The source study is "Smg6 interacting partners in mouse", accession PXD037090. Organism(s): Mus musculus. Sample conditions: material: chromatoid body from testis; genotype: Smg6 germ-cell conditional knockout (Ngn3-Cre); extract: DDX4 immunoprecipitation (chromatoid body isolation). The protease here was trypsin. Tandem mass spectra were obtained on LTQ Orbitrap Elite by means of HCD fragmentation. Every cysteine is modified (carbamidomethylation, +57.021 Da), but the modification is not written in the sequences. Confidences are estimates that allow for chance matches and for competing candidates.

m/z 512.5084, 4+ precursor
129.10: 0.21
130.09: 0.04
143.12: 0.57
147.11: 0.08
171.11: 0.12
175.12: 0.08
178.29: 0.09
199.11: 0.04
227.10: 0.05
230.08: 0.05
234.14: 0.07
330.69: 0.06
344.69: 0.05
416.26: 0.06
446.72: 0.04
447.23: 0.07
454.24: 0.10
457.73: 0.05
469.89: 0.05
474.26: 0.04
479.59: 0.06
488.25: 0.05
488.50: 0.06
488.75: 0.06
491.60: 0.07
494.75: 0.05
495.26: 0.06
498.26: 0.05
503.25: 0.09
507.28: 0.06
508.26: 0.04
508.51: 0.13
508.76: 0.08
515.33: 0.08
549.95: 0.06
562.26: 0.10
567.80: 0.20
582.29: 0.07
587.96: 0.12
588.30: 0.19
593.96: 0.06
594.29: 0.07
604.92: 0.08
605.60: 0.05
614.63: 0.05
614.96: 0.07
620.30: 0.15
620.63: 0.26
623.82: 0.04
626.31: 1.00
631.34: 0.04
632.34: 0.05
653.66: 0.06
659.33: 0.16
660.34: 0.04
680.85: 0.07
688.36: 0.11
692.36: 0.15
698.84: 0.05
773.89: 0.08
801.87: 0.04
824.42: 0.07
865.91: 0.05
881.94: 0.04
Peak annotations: 626.31 (y15(3+)); 143.12 (a2); 129.10 (y1-18); 588.30 (y14(3+) 13C); 659.33 (y16(3+)); 692.36 (y11(2+)); 587.96 (y14(3+)); 171.11 (b2); 773.89 (y12(2+)); 147.11 (y1); 824.42 (y13(2+)); 549.95 (y13(3+)); 494.75 (y16(4+)); 631.34 (y5); 130.09 (y1-17)
Candidate: AVDNTYHKETEKENLQK - high, 99%
Modified residues: none | Elemental formula: C87H139N25O32 | Monoisotopic mass: 2046.0018 Da | Mass error: +1.3 ppm | Explained intensity: 46% | Cleavages seen: 8 of 16 | Source protein: Targeting protein for Xklp2 (Tpx2, A2APB8) | Species: Mus musculus | Order taken from the database: H7-K12, E13-Q16